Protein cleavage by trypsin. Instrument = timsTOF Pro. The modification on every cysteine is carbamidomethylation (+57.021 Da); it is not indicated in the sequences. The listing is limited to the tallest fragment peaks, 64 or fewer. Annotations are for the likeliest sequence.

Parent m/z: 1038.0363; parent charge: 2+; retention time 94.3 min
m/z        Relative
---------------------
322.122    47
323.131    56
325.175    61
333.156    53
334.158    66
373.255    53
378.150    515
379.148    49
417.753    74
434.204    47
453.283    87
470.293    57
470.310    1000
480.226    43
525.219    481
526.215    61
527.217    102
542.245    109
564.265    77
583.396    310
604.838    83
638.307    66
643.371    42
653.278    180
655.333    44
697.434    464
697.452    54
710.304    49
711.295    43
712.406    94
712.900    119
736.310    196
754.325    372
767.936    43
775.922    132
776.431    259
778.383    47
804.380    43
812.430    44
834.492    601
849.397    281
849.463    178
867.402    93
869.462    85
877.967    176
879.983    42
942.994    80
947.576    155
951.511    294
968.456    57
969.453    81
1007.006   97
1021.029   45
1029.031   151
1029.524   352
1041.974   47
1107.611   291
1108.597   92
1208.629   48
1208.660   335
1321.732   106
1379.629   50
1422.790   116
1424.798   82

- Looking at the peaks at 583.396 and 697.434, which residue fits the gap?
  The residue mass of asparagine (N) is 114.043, which matches the gap of 114.038.

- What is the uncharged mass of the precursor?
  Result 2074.058 Da; calc: (m/z − 1.00728) × 2.

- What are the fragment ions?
  y3+ = 373.255, y4+ = 470.310, y5+ = 583.396, y6+ = 697.434, y7+ = 834.492, y8+ = 947.576, y9+ = 1107.611, y10+ = 1208.660, y10++ = 604.838, y11+ = 1321.732, y12+ = 1422.790, y13++ = 775.922, y14++ = 849.463, y15++ = 877.967, y16++ = 951.511, b3+ = 378.150, b4+ = 525.219, b5+ = 653.278, b6+ = 754.325, b7+ = 867.402, b8+ = 968.456, y4-NH3+ = 453.283, y15-NH3++ = 869.462, y16-NH3++ = 942.994, b6-H2O+ = 736.310, b7-H2O+ = 849.397, precursor-H2O++ = 1029.031, precursor-NH3++ = 1029.524, internal GFQ = 333.156, internal GFQT = 434.204, internal FGFQ = 480.226

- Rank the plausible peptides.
  * (+42.01)-MFGFQTLTCLHNIPVVR (99%)